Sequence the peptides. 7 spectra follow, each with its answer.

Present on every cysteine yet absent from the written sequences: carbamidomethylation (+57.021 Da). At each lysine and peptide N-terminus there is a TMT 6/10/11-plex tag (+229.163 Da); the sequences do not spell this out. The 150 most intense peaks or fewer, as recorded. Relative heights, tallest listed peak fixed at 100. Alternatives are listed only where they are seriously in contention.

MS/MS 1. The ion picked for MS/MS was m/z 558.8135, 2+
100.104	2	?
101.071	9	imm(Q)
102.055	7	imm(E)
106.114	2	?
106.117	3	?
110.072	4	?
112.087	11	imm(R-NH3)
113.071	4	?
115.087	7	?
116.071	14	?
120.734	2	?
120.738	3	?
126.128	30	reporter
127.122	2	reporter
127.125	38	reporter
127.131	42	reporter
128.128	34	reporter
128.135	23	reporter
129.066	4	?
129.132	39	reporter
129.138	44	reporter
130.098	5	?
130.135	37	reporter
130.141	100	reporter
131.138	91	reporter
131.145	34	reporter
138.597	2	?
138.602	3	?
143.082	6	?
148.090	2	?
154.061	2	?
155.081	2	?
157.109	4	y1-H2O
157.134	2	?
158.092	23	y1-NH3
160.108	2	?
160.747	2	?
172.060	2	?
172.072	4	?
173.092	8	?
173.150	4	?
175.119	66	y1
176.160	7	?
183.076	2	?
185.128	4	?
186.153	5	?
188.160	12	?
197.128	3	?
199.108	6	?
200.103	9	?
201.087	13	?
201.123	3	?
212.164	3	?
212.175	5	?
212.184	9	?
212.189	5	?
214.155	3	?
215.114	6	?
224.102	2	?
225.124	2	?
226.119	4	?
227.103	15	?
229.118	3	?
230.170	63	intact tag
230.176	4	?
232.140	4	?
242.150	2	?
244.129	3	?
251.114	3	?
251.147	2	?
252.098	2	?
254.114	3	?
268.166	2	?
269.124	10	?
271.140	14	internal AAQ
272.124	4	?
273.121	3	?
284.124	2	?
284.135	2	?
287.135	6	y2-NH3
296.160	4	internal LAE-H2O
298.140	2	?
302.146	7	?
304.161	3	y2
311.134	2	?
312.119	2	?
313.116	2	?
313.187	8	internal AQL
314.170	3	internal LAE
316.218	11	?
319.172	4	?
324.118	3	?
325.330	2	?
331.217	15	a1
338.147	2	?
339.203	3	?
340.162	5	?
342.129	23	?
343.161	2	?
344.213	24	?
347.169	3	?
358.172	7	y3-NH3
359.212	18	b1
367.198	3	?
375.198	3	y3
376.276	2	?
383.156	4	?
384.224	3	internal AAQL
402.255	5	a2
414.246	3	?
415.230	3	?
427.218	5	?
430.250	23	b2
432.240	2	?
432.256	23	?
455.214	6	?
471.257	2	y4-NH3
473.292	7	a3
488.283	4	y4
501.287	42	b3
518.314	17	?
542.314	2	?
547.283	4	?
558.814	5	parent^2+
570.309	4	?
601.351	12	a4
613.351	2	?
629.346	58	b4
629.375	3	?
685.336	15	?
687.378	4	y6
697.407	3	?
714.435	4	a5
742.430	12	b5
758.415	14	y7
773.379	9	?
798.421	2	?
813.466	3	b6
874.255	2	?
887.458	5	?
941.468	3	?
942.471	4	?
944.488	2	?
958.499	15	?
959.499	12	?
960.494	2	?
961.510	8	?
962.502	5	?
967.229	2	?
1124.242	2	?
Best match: EAAQLAER (prob. 99%)

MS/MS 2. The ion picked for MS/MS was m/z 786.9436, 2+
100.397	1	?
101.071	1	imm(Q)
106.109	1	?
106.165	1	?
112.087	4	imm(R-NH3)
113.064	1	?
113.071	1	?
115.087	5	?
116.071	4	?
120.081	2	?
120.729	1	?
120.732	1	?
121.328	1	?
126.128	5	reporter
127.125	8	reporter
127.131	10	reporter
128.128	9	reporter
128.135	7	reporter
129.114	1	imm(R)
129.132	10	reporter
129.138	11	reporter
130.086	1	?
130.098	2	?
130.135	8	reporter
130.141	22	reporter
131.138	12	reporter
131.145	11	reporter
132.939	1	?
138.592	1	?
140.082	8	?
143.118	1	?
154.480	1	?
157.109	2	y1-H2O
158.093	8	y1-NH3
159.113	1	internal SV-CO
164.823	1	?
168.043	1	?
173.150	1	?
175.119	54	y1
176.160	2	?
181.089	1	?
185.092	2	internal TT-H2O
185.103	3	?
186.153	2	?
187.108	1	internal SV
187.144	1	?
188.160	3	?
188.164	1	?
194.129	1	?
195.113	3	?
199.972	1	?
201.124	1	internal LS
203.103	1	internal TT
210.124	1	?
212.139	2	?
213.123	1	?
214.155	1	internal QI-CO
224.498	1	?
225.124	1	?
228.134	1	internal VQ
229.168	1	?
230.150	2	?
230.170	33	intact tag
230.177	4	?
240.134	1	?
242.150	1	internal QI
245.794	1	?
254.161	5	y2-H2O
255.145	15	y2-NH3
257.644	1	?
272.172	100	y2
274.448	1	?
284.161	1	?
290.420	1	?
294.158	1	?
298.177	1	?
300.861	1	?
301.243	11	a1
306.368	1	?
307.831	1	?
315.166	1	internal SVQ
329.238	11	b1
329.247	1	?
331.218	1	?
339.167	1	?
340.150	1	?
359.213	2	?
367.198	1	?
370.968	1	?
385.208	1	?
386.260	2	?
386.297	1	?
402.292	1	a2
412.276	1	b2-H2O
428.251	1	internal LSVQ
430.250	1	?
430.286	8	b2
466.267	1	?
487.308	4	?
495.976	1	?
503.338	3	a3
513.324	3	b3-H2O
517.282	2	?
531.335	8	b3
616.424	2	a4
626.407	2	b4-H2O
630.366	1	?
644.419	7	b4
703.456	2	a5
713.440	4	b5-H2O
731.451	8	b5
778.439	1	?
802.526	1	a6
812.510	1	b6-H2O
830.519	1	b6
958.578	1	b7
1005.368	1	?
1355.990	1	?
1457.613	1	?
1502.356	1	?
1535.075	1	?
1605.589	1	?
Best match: VTTLSVQIDDPR (prob. 99%)

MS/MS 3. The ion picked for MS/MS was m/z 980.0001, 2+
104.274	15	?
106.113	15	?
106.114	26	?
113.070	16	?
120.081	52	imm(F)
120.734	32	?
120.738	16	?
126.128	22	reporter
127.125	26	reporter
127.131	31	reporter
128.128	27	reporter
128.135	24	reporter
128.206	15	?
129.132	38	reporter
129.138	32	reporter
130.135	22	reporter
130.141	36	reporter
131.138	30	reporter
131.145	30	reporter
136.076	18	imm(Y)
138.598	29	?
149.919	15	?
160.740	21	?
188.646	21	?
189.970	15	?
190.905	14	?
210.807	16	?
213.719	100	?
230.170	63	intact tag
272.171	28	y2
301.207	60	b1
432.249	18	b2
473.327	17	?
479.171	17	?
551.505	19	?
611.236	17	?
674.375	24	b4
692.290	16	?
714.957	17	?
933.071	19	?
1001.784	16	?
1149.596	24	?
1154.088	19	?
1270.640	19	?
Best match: AMLEYAEEFFQVPR (prob. 90%)

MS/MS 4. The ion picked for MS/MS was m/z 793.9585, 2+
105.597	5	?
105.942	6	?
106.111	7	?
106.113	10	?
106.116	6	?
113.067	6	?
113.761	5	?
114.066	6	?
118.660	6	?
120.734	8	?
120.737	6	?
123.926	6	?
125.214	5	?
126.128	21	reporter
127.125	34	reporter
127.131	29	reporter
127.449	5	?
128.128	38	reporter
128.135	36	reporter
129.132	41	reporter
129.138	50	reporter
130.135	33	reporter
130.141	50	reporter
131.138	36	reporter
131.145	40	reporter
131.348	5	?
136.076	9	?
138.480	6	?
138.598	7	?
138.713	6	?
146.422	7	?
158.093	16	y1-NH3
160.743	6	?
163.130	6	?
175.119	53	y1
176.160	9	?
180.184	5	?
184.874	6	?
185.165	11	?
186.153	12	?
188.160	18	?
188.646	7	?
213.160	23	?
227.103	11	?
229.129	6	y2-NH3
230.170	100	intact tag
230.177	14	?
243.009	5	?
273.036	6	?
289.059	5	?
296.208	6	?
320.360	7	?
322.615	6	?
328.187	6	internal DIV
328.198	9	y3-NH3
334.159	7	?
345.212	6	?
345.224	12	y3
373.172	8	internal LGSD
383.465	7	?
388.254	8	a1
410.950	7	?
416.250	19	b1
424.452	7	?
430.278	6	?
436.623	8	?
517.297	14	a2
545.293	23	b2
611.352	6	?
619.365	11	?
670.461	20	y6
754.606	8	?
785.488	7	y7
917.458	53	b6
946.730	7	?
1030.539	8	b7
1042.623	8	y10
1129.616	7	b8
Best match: WELGSDIVLVAR (prob. 99%)

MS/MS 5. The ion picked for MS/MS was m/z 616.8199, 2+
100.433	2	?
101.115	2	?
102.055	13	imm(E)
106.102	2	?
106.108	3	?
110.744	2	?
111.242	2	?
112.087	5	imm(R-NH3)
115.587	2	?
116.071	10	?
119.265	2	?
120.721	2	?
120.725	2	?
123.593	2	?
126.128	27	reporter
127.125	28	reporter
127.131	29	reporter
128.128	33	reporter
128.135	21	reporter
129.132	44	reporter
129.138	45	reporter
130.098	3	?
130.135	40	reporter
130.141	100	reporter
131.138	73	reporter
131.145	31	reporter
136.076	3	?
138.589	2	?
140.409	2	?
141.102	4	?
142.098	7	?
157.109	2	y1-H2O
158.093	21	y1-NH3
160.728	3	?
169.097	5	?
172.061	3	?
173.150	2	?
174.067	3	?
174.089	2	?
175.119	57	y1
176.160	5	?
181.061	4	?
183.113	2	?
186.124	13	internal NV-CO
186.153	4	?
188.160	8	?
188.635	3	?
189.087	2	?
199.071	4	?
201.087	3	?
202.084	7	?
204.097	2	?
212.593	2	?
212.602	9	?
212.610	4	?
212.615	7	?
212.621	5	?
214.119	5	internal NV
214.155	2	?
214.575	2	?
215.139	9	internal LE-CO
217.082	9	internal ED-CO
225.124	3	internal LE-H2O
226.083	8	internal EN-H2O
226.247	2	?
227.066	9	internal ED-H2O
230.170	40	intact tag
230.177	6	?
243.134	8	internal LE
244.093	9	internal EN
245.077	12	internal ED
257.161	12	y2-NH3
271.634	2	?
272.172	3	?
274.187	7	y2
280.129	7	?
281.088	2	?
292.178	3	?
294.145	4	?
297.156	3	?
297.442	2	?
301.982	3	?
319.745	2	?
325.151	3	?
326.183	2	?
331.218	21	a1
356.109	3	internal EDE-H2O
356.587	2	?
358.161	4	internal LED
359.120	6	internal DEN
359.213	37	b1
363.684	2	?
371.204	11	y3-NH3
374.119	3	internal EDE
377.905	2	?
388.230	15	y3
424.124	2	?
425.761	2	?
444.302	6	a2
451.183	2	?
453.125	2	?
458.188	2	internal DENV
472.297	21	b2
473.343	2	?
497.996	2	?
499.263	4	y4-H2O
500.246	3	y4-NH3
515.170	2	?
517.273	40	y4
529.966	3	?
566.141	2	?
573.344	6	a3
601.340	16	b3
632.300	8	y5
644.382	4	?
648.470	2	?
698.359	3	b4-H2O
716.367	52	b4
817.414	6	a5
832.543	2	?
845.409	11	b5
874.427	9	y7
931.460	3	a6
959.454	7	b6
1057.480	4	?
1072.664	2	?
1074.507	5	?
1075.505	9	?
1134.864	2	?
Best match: ELEDENVR (prob. 99%)

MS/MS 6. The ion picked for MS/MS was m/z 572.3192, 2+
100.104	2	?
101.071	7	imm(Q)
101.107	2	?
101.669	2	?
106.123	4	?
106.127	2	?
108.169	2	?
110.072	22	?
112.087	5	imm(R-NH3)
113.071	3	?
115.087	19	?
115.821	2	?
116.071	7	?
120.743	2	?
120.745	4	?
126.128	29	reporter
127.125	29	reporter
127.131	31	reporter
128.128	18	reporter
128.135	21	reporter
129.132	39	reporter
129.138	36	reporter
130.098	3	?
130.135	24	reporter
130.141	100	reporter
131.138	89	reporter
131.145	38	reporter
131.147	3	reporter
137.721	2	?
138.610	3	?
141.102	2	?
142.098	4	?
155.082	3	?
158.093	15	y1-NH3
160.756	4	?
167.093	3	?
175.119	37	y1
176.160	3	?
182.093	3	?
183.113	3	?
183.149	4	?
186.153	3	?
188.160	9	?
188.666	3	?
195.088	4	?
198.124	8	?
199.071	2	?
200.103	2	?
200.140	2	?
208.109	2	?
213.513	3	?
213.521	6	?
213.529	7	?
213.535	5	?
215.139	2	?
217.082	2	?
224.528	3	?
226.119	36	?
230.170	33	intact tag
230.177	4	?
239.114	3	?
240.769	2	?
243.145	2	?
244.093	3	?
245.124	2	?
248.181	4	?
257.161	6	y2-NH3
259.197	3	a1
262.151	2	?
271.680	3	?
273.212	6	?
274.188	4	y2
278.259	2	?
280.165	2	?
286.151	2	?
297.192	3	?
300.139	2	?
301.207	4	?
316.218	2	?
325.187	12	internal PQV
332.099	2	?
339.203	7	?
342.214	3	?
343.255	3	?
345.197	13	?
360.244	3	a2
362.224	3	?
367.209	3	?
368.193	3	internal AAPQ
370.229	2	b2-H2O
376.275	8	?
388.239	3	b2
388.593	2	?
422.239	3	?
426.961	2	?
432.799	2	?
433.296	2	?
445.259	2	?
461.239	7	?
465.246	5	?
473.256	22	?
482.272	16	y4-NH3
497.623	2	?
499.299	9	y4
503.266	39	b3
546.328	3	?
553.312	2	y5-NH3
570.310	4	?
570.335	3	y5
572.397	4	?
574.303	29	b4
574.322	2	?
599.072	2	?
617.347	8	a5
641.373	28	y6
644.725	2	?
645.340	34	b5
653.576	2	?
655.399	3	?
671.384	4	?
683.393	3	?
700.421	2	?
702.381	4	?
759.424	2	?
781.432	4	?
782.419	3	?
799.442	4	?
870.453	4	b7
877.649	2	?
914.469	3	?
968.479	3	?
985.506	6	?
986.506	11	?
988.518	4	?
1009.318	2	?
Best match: GTDAAPQVR (prob. 95%)

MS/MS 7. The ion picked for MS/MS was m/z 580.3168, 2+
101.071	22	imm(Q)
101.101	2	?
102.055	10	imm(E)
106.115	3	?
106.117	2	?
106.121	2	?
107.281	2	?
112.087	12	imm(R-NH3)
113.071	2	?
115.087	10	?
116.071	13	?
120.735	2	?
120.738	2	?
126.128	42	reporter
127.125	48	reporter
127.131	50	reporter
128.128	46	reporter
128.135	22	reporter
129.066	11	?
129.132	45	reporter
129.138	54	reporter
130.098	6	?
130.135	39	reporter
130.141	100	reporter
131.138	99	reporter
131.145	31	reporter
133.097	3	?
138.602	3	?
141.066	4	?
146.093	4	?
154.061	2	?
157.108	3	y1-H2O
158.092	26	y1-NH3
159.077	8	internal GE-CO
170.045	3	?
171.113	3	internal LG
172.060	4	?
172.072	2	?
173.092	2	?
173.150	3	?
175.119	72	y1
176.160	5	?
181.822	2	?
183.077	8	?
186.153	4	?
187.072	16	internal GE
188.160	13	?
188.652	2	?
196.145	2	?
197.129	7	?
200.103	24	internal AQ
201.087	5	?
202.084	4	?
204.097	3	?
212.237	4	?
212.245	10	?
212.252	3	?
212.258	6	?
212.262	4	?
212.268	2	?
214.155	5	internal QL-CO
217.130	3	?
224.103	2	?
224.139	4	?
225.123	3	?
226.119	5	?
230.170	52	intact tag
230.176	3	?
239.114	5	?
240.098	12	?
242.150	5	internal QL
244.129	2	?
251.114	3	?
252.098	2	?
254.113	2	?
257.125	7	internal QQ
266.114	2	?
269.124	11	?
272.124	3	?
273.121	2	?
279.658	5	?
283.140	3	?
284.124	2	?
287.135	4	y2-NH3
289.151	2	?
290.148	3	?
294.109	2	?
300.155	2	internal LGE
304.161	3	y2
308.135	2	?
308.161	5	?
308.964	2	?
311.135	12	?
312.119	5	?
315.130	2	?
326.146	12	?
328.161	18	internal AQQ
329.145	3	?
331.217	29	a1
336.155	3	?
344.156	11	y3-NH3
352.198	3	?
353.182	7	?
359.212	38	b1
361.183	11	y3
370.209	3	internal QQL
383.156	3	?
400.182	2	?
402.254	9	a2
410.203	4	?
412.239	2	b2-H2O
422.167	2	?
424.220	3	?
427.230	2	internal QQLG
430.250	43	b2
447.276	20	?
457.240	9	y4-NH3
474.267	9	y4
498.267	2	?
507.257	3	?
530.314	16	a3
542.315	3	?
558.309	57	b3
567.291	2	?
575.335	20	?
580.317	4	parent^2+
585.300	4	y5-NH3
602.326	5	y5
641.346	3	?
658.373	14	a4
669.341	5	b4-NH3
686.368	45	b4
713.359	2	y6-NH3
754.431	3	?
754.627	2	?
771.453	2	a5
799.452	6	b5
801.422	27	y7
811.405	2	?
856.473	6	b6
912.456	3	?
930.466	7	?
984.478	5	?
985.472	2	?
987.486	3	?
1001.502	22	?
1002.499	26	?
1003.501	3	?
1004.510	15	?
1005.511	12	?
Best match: EAQQLGER (prob. 99%)

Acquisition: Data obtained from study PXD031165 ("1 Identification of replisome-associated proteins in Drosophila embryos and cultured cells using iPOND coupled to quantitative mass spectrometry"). The sample was obtained from Drosophila melanogaster. Experimental condition: material: whole embryos; time: 3-5 h after egg laying (post-MZT); extract: iPOND streptavidin pull-down of EdU-labelled nascent chromatin; multiplexed conditions: EdU pulse and thymidine chase replicates. The peptides result from digestion with trypsin. Method used for fragmentation: HCD.